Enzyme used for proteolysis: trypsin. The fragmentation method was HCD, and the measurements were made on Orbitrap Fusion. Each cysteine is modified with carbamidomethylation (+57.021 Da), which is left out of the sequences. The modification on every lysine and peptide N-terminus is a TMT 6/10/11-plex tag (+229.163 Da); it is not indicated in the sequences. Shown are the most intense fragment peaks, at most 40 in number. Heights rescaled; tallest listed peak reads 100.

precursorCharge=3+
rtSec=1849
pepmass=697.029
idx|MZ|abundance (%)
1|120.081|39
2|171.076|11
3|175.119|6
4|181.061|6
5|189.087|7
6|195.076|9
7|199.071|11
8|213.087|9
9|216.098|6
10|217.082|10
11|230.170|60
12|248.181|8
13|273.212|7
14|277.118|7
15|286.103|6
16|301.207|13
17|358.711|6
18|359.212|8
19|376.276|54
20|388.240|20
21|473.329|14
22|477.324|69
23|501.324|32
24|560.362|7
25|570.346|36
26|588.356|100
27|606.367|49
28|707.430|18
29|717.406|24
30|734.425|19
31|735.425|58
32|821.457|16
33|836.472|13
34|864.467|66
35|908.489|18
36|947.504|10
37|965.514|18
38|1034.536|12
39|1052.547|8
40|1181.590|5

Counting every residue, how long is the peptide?
15 residues.

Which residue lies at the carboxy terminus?
K (lysine).

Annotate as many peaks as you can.
120.081 -> immonium F | 171.076 -> int TS-H2O | 189.087 -> int TS | 199.071 -> int SE-H2O | 216.098 -> int SQ | 217.082 -> int SE | 230.170 -> whole tag | 273.212 -> a1 | 277.118 -> int FE | 301.207 -> b1 | 358.711 -> y4-H2O++ | 376.276 -> y1 | 388.240 -> b2 | 473.329 -> a3 | 477.324 -> y2 | 501.324 -> b3 | 560.362 -> a4 | 570.346 -> b4-H2O | 588.356 -> b4 | 606.367 -> y3 | 707.430 -> a5 | 734.425 -> y4 | 735.425 -> b5 | 821.457 -> y5 | 836.472 -> a6 | 864.467 -> b6 | 908.489 -> y6 | 947.504 -> b7-H2O | 965.514 -> b7 | 1034.536 -> b8-H2O | 1052.547 -> b8 | 1181.590 -> b9

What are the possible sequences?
{"ASLSFETSESSQETK": 0.99}

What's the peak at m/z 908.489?
The peak at m/z 908.489 belongs to y6, i.e. the last 6 residues (SSQETK), charge 1+.